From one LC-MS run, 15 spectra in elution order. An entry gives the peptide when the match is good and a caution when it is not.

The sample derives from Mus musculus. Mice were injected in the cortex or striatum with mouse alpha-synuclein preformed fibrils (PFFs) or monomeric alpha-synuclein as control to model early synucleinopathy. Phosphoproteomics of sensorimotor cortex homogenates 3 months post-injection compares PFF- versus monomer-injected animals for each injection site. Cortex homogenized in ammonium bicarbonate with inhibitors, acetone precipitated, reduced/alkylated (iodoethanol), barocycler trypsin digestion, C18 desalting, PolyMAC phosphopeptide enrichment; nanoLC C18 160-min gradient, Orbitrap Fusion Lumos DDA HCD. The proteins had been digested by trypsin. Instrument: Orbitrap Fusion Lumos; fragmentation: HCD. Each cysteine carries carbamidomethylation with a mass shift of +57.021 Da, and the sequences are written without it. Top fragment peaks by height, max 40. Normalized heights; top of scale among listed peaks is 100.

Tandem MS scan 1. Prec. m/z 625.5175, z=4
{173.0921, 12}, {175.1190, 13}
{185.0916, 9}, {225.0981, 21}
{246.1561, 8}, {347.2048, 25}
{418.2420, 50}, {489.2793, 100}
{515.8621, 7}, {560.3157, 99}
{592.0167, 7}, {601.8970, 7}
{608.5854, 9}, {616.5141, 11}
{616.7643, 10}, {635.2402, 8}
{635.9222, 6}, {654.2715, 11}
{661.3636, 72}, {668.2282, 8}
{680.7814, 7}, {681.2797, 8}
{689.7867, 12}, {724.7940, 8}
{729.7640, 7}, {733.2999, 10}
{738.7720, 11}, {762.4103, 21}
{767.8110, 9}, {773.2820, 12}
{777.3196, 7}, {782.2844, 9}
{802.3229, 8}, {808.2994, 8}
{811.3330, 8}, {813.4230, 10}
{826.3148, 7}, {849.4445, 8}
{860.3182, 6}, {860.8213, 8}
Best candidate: HSDS(ph)GSDSKHDATASSSTTAAATAR (35%); alternatively HSDSGS(ph)DSKHDATASSSTTAAATAR (30%); alternatively HSDSGSDS(ph)KHDATASSSTTAAATAR (20%); alternatively HSDSGSDSKHDAT(ph)ASSSTTAAATAR (5%)
The peaks do not settle the modification site.
Source protein: Protein bassoon (Bsn, O88737)
Peak labels for the leading candidate: 175.1190 -> y(1); 246.1561 -> y(2); 347.2048 -> y(3); 418.2420 -> y(4); 489.2793 -> y(5); 560.3157 -> y(6); 661.3636 -> y(7); 762.4103 -> y(8); 849.4445 -> y(9); 225.0981 -> b(2); 738.7720 -> b(14)++; 782.2844 -> b(15)++; 668.2282 -> b(7)-H3PO4; 654.2715 -> b(13)-H3PO4++; 689.7867 -> b(14)-H3PO4++; 729.7640 -> b(14)-H2O++; 733.2999 -> b(15)-H3PO4++; 773.2820 -> b(15)-H2O++; 860.3182 -> b(17)-H2O++; 173.0921 -> internal-AT; 860.8213 -> b(17)-H2O++ isotope

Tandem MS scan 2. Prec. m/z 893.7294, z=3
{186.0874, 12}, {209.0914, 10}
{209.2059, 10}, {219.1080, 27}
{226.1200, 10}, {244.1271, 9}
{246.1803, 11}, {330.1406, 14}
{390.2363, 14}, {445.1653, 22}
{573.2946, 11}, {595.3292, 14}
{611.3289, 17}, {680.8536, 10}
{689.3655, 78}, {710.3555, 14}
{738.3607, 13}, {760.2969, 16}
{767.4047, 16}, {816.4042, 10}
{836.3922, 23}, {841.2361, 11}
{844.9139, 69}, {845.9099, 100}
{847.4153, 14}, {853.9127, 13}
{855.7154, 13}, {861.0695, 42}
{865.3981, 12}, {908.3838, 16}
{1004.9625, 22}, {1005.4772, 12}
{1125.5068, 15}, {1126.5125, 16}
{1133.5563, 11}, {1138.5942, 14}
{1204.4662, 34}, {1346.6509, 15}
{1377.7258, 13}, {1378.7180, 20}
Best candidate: SGGQDKGSQEDDPAASQRPPS(ph)NSGVK (80%); alternatively SGGQDKGSQEDDPAASQRPPSNS(ph)GVK (5%)
The peaks do not settle the modification site.
Source protein: Transcription factor 20 (Tcf20, Q9EPQ8)
Peak labels for the leading candidate: 246.1803 -> y(2); 390.2363 -> y(4); 865.3981 -> y(8); 738.3607 -> y(14)++; 330.1406 -> b(4); 445.1653 -> b(5); 1204.4662 -> b(12); 1004.9625 -> b(20)++; 244.1271 -> y(5)-NH3++; 573.2946 -> y(6)-H3PO4; 767.4047 -> y(8)-H3PO4; 1138.5942 -> y(11)-H3PO4; 1377.7258 -> y(14)-H3PO4; 689.3655 -> y(14)-H3PO4++; 1126.5125 -> y(22)-H3PO4++; 861.0695 -> parent-H3PO4+++; 186.0874 -> internal-GQ; 611.3289 -> internal-PAASQR; 1378.7180 -> y(14)-H3PO4 isotope

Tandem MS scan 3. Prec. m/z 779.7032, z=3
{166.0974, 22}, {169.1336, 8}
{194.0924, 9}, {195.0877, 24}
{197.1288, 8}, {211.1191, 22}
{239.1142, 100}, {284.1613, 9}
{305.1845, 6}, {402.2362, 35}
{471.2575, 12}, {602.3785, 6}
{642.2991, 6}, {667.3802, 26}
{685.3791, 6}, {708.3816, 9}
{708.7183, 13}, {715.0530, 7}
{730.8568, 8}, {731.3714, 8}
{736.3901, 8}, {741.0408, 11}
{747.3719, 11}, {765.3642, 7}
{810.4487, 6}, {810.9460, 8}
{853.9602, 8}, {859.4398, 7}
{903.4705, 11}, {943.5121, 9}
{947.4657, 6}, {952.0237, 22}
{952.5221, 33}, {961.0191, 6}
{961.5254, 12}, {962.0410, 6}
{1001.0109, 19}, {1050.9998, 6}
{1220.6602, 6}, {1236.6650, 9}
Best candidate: HTPVSPSSKNEKLS(ph)PVS(ph)PSAK (85%)
Formula: C94H159N27O38P2; Theoretical neutral mass: 2336.0815 Da; Bond coverage: 4 of 20; Source protein: Ankyrin-2 (Ank2, Q8C8R3)
Peak labels: 305.1845 -> y(3); 402.2362 -> y(4); 765.3642 -> y(7); 239.1142 -> b(2); 471.2575 -> y(5)-H3PO4; 667.3802 -> y(7)-H3PO4; 947.4657 -> y(9)-H3PO4; 859.4398 -> y(16)-H3PO4++; 1001.0109 -> y(19)-H3PO4++; 903.4705 -> b(9)-H2O; 211.1191 -> a(2); 169.1336 -> internal-PV-CO; 197.1288 -> internal-PV; 284.1613 -> internal-PVS

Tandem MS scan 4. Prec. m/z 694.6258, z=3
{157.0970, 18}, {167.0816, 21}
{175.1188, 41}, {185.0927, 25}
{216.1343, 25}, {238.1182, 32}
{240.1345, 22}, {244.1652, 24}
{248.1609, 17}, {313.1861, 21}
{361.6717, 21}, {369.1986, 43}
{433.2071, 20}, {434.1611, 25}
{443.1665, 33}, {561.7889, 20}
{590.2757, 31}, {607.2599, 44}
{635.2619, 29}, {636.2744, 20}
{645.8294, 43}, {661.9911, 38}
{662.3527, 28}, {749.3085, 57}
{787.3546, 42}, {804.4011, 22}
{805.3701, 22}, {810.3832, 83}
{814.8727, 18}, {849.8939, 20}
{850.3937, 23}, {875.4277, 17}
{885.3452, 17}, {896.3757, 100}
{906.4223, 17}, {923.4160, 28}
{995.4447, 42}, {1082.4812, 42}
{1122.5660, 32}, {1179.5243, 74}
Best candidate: ERDHS(ph)PTPSVFNSDEER (95%)
Formula: C82H125N26O36P; Theoretical neutral mass: 2080.8487 Da; Bond coverage: 8 of 16; Source protein: Pre-mRNA 3'-end-processing factor FIP1 (Fip1l1, Q9D824)
Peak labels: 175.1188 -> y(1); 433.2071 -> y(3); 635.2619 -> y(5); 749.3085 -> y(6); 896.3757 -> y(7); 995.4447 -> y(8); 1082.4812 -> y(9); 1179.5243 -> y(10); 590.2757 -> y(10)++; 607.2599 -> b(5)-H3PO4; 805.3701 -> b(7)-H3PO4; 443.1665 -> b(7)-H2O++; 157.0970 -> internal-PS-CO; 167.0816 -> internal-PS-H2O; 185.0927 -> internal-PS

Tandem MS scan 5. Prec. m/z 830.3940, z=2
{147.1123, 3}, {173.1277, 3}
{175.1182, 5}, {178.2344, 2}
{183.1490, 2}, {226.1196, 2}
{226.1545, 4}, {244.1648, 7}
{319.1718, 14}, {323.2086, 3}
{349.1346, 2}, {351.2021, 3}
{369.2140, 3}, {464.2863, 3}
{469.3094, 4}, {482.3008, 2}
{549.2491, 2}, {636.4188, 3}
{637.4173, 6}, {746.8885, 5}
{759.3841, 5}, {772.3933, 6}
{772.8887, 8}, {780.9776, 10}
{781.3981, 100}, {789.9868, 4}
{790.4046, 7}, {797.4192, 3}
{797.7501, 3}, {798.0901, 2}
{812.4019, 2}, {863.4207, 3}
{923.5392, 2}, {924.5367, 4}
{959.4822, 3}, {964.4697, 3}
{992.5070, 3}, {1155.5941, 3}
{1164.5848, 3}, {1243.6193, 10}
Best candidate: S(ph)RTASLTSAASIDGSR (85%)
Formula: C62H111N22O29P; Theoretical neutral mass: 1658.7625 Da; Bond coverage: 6 of 15; Source protein: Protein NDRG2 (Ndrg2, Q9QYG0)
Peak labels: 175.1182 -> y(1); 319.1718 -> y(3); 863.4207 -> y(9); 964.4697 -> y(10); 1164.5848 -> y(12); 746.8885 -> y(15)++; 1243.6193 -> b(13)-H3PO4; 781.3981 -> parent-H3PO4++

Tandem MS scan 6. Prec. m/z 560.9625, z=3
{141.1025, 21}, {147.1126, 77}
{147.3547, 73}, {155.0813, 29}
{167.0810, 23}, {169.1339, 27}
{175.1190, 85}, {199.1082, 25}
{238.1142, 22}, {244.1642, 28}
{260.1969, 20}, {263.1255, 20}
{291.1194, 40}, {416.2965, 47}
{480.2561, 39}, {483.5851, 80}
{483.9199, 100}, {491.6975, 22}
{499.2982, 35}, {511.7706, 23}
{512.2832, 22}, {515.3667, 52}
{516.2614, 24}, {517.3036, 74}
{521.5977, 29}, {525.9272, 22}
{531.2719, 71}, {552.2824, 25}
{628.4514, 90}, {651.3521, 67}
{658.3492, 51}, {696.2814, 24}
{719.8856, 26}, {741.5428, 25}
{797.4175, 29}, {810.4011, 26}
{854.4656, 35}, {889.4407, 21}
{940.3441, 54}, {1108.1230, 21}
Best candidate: KT(ph)SGNQDEILVIRK (55%); alternatively KTS(ph)GNQDEILVIRK (35%)
The peaks do not settle the modification site.
Source protein: Dynamin-1 (Dnm1, P39053)
Peak labels for the leading candidate: 147.1126 -> y(1); 416.2965 -> y(3); 515.3667 -> y(4); 628.4514 -> y(5); 741.5428 -> y(6); 696.2814 -> b(6); 940.3441 -> b(8)

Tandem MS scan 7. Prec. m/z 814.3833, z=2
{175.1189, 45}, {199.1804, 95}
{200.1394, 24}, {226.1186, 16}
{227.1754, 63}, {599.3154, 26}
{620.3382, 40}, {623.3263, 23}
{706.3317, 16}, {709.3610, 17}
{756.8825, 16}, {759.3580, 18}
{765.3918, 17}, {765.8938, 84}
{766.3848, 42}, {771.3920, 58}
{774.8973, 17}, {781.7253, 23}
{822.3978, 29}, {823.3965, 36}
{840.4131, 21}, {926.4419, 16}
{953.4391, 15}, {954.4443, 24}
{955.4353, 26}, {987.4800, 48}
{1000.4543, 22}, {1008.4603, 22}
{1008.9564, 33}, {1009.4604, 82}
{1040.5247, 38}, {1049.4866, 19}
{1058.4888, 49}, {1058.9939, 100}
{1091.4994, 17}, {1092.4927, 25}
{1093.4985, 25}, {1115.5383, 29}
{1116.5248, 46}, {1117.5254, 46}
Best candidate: ITAKEFS(ph)PSFQHR (90%)
Formula: C70H107N20O23P; Theoretical neutral mass: 1626.7556 Da; Bond coverage: 3 of 12; Source protein: Junctophilin-3 (Jph3, Q9ET77)
Peak labels: 175.1189 -> y(1); 771.3920 -> y(6); 954.4443 -> b(8); 840.4131 -> y(7)-H3PO4; 987.4800 -> y(8)-H3PO4; 1116.5248 -> y(9)-H3PO4; 926.4419 -> a(8); 765.3918 -> parent-H3PO4++; 1117.5254 -> y(9)-H3PO4 isotope

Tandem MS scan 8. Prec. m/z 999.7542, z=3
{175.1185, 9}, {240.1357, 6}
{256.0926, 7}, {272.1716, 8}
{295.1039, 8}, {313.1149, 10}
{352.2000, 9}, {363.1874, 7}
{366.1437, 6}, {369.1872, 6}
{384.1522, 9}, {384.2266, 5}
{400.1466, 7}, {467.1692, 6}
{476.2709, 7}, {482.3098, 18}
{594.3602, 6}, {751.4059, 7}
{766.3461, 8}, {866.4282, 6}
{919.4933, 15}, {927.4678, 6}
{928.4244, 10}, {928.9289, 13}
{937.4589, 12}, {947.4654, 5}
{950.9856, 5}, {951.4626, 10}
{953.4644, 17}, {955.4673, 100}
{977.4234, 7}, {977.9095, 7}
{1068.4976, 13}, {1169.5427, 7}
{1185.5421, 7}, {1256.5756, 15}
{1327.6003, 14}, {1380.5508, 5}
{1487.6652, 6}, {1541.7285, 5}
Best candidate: S(ph)GSGEMTSEGSHTKDVASTDSDSVLNYR (35%); alternatively SGS(ph)GEMTSEGSHTKDVASTDSDSVLNYR (20%); alternatively SGSGEMTS(ph)EGSHTKDVASTDSDSVLNYR (10%); alternatively SGSGEMTSEGS(ph)HTKDVASTDSDSVLNYR (10%)
The peaks do not settle the modification site.
Peak labels for the leading candidate: 175.1185 -> y(1); 751.4059 -> y(6); 866.4282 -> y(7); 953.4644 -> y(8); 1068.4976 -> y(9); 1169.5427 -> y(10); 1256.5756 -> y(11); 1327.6003 -> y(12); 1541.7285 -> y(14); 400.1466 -> b(5)-H3PO4

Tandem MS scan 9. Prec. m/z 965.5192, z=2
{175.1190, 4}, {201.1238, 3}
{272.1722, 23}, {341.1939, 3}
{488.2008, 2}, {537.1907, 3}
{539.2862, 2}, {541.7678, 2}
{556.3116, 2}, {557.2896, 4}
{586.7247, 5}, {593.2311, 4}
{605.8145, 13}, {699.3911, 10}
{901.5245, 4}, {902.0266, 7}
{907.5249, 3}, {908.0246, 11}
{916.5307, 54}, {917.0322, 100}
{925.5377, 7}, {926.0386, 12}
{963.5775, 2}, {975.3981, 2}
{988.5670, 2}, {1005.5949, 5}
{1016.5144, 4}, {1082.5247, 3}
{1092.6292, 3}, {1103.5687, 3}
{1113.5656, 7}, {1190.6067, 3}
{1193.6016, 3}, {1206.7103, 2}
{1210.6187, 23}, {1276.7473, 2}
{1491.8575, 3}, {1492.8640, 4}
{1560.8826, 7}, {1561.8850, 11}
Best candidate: ASIGNIALSPSPVRKS(ph)PR (85%)
Formula: C80H141N26O27P; Theoretical neutral mass: 1929.0197 Da; Bond coverage: 6 of 17; Source protein: SH3-containing GRB2-like protein 3-interacting protein 1 (Sgip1, Q8VD37)
Peak labels: 175.1190 -> y(1); 272.1722 -> y(2); 1103.5687 -> y(9); 1190.6067 -> y(10); 556.3116 -> b(6); 1491.8575 -> b(15); 341.1939 -> y(3)-H3PO4; 1005.5949 -> y(9)-H3PO4; 1092.6292 -> y(10)-H3PO4; 1276.7473 -> y(12)-H3PO4; 539.2862 -> b(6)-NH3; 1560.8826 -> b(16)-H3PO4; 916.5307 -> parent-H3PO4++; 917.0322 -> parent-H3PO4++ isotope; 1492.8640 -> b(15) isotope; 1561.8850 -> b(16)-H3PO4 isotope

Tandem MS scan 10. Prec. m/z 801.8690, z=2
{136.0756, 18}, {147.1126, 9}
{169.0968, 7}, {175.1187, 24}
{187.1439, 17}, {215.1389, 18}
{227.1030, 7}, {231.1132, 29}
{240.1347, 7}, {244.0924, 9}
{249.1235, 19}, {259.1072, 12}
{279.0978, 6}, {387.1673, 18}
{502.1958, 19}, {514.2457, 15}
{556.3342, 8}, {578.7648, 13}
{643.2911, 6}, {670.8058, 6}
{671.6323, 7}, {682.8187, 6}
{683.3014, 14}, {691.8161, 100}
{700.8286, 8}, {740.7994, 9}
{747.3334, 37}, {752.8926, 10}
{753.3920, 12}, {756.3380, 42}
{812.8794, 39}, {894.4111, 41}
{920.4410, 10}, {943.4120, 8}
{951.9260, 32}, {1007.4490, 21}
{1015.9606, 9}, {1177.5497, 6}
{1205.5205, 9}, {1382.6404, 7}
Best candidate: TLLS(ph)TSGGSADIDASK (65%); alternatively TLLST(ph)SGGSADIDASK (20%)
The peaks do not settle the modification site.
Source protein: Volume-regulated anion channel subunit LRRC8B (Lrrc8b, Q5DU41)
Peak labels for the leading candidate: 147.1126 -> y(1); 215.1389 -> b(2); 683.3014 -> b(6); 187.1439 -> a(2)

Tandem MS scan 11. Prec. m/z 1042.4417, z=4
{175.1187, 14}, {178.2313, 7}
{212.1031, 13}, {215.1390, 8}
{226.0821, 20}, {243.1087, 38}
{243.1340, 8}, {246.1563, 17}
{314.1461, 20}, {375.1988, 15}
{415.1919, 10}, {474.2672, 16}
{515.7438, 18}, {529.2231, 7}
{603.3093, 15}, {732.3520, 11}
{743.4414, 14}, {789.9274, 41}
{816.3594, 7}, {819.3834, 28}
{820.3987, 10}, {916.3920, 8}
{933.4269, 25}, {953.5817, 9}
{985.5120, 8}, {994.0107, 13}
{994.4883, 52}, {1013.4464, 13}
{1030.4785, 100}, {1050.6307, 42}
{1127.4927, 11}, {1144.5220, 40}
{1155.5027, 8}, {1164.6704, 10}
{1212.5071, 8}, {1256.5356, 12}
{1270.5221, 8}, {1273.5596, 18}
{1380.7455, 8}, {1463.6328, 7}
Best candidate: NQATSAS(ph)SEKDNDDDQSDKGTYTIELENPNSEEVEAR (20%); alternatively NQATSASS(ph)EKDNDDDQSDKGTYTIELENPNSEEVEAR (15%); alternatively NQATSASSEKDNDDDQS(ph)DKGTYTIELENPNSEEVEAR (15%); alternatively NQATS(ph)ASSEKDNDDDQSDKGTYTIELENPNSEEVEAR (10%)
The peaks do not settle the modification site.
Peak labels for the leading candidate: 175.1187 -> y(1); 246.1563 -> y(2); 375.1988 -> y(3); 474.2672 -> y(4); 603.3093 -> y(5); 732.3520 -> y(6); 819.3834 -> y(7); 933.4269 -> y(8); 1030.4785 -> y(9); 515.7438 -> y(9)++; 1144.5220 -> y(10); 1273.5596 -> y(11); 243.1087 -> b(2); 314.1461 -> b(3); 415.1919 -> b(4); 916.3920 -> y(8)-NH3; 1013.4464 -> y(9)-NH3; 1127.4927 -> y(10)-NH3; 1256.5356 -> y(11)-NH3; 226.0821 -> b(2)-NH3; 212.1031 -> internal-NP; 215.1390 -> internal-TI; 243.1340 -> internal-IE

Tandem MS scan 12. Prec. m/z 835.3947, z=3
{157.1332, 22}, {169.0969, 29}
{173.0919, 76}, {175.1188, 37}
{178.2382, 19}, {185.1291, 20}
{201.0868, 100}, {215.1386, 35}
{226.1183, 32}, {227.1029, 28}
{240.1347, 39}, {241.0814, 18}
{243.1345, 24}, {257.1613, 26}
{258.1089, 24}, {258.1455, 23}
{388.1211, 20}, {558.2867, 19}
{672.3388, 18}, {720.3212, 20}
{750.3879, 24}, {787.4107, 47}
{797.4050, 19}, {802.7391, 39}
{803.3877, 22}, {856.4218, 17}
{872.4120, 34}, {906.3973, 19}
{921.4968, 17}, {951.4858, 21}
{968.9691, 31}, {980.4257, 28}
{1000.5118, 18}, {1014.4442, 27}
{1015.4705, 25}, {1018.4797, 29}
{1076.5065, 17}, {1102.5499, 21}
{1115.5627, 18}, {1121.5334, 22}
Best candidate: GIS(ph)QTNLITTVT(ph)PEKKAEEER (25%); alternatively GISQT(ph)NLITTVT(ph)PEKKAEEER (20%); alternatively GIS(ph)QTNLITT(ph)VTPEKKAEEER (10%); alternatively GISQT(ph)NLITT(ph)VTPEKKAEEER (10%)
The peaks do not settle the modification site.
Peak labels for the leading candidate: 175.1188 -> y(1); 1115.5627 -> y(9); 558.2867 -> y(9)++; 872.4120 -> b(15)++; 1000.5118 -> y(8)-H2O; 750.3879 -> y(13)-H3PO4++; 240.1347 -> b(3)-H3PO4; 802.7391 -> parent-H3PO4+++

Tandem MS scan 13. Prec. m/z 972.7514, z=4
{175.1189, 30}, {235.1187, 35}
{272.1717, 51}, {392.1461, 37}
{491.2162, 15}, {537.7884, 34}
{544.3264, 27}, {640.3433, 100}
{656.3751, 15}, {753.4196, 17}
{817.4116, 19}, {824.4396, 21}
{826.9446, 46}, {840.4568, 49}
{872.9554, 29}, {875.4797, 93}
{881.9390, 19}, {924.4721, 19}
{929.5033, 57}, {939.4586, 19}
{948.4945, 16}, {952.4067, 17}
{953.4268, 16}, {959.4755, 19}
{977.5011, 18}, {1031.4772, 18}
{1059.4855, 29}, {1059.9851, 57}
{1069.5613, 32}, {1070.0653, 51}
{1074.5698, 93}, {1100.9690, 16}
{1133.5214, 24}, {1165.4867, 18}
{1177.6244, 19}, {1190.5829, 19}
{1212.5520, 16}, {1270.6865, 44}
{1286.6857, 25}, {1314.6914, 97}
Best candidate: GDGLVAPRPGSVAHPPHVIPNS(ph)PPSTPVPHSLPPSPSR (90%)
Formula: C170H268N51O52P; Theoretical neutral mass: 3886.9632 Da; Bond coverage: 13 of 37
Peak labels: 175.1189 -> y(1); 640.3433 -> y(6); 753.4196 -> y(7); 840.4568 -> y(8); 977.5011 -> y(9); 1074.5698 -> y(10); 537.7884 -> y(10)++; 1270.6865 -> y(12); 826.9446 -> y(16)++; 1190.5829 -> y(22)++; 1177.6244 -> b(13); 1314.6914 -> b(14); 872.9554 -> b(18)++; 929.5033 -> b(19)++; 1069.5613 -> b(22)-H3PO4++; 1286.6857 -> a(14); 235.1187 -> internal-HP; 544.3264 -> internal-PPHVI; 1070.0653 -> b(22)-H3PO4++ isotope

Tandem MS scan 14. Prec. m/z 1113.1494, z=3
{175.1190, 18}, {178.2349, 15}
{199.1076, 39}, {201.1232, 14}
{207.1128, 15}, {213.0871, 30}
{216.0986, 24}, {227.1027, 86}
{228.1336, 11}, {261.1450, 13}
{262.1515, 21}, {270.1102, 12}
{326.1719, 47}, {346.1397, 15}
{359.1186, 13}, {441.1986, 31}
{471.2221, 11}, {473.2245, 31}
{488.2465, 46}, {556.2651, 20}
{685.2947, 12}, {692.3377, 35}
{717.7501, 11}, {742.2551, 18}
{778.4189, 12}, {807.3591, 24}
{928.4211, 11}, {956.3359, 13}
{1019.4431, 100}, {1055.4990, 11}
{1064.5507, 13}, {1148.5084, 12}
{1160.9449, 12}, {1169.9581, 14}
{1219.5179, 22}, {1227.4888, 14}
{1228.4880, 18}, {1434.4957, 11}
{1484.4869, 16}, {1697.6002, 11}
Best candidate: SQLQALHIGMDS(ph)SSIGSGPGDAEPDDGFPESR (25%); alternatively SQLQALHIGMDSSSIGS(ph)GPGDAEPDDGFPESR (20%); alternatively SQLQALHIGMDSSS(ph)IGSGPGDAEPDDGFPESR (20%); alternatively SQLQALHIGMDSS(ph)SIGSGPGDAEPDDGFPESR (20%)
The peaks do not settle the modification site.
Source protein: Rho-associated protein kinase 2 (Rock2, P70336)
Peak labels for the leading candidate: 175.1190 -> y(1); 262.1515 -> y(2); 488.2465 -> y(4); 692.3377 -> y(6); 807.3591 -> y(7); 1019.4431 -> y(9); 1219.5179 -> y(11); 216.0986 -> b(2); 778.4189 -> b(7); 471.2221 -> y(4)-NH3; 270.1102 -> internal-PGD

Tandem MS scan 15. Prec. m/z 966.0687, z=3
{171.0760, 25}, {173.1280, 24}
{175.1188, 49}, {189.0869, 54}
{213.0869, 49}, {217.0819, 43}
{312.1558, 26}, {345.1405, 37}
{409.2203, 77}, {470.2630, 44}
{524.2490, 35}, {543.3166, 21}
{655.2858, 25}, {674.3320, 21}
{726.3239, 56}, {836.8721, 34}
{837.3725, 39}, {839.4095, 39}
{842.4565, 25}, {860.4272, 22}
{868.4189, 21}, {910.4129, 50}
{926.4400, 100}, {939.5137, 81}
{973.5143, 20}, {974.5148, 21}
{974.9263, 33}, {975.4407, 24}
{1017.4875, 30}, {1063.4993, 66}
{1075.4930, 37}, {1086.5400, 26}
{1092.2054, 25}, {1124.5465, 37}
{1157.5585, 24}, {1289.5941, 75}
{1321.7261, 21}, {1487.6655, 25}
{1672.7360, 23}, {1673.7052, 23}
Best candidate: SEQSSMSIEFGQES(ph)PEHSLAMDFSR (99%)
Formula: C117H179N32O48PS2; Theoretical neutral mass: 2895.1729 Da; Bond coverage: 11 of 24; Source protein: Microtubule-associated protein 1B (Map1b, P14873)
Peak labels: 175.1188 -> y(1); 409.2203 -> y(3); 524.2490 -> y(4); 655.2858 -> y(5); 726.3239 -> y(6); 839.4095 -> y(7); 926.4400 -> y(8); 1063.4993 -> y(9); 1289.5941 -> y(11); 217.0819 -> b(2); 345.1405 -> b(3); 1487.6655 -> y(13)-H3PO4; 1672.7360 -> y(15)-H3PO4; 836.8721 -> y(15)-H3PO4++; 910.4129 -> y(16)-H3PO4++; 974.9263 -> y(17)-H3PO4++; 189.0869 -> a(2); 837.3725 -> y(15)-H3PO4++ isotope